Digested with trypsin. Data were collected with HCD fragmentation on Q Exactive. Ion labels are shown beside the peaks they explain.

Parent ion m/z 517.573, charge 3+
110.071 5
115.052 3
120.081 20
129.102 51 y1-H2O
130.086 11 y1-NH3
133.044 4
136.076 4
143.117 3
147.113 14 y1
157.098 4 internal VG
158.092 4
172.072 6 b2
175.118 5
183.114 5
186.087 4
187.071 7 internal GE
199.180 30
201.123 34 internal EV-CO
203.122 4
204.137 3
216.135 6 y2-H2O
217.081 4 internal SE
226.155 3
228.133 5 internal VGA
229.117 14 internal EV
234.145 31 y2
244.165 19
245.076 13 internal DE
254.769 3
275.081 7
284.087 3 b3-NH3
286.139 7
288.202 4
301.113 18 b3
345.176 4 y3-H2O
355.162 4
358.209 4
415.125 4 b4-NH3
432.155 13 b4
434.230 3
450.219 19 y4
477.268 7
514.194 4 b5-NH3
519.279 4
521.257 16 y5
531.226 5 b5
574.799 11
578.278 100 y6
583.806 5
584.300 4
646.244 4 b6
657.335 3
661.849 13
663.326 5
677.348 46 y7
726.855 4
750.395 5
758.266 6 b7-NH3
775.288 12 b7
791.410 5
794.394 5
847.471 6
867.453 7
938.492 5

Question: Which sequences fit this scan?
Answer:
1. NGEMVDEVVGASESK [99%]